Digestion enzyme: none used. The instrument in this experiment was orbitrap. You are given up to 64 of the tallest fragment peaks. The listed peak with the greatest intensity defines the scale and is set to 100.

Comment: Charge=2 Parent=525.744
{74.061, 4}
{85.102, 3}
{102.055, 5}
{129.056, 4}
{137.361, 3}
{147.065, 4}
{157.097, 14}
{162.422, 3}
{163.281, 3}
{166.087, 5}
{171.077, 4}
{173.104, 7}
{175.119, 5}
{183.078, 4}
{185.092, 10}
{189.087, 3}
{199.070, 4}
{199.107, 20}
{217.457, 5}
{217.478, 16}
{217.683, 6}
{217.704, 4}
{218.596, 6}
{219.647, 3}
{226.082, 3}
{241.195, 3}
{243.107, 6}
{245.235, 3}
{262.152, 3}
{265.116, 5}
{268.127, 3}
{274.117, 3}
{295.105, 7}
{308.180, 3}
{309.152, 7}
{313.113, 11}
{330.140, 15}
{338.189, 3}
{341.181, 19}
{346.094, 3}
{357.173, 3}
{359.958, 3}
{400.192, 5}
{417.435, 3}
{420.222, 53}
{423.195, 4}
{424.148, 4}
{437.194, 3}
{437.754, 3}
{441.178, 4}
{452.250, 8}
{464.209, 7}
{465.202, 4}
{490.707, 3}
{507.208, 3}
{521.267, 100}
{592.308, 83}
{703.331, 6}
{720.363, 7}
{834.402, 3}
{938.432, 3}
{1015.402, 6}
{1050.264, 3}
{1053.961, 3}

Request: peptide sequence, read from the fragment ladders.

Precursor m/z = 525.744, charge = 2+, neutral mass = 1049.473 Da.

Series: y; read from: C-terminus; start: water plus a proton (19.018):
y1 175.119: +156.101 = R
y2 262.152: +87.033 = S
y4 420.222: +158.070 = a gap that could be A + S, or G + T
y5 521.267: +101.045 = T
y6 592.308: +71.041 = A
y7 720.363: +128.055 = Q
y8 834.402: +114.039 = N
Mass difference, last y ion to MH+: 216.08 = a gap that could be C + L/I, or D + T, or E + S

From these steps alone: {216.08}NQAT{158.070}SR.

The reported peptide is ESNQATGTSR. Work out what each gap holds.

ES accounts for the 216.08 gap (calc. 216.075).
GT accounts for the 158.070 gap (calc. 158.069).
The peptide's calculated mass is 1049.474 Da.

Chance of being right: 99%
Peak annotations: imm T at 74.06; a1 at 102.06; y1 at 175.12; a2 at 189.09; b2-H2O at 199.07; NQ internal at 243.11; y2 at 262.15; b3-H2O at 313.11; SNQ internal at 330.14; y4 at 420.22; b4-H2O at 441.18; y5 at 521.27; y6 at 592.31; y7-NH3 at 703.33; y7 at 720.36; y8 at 834.40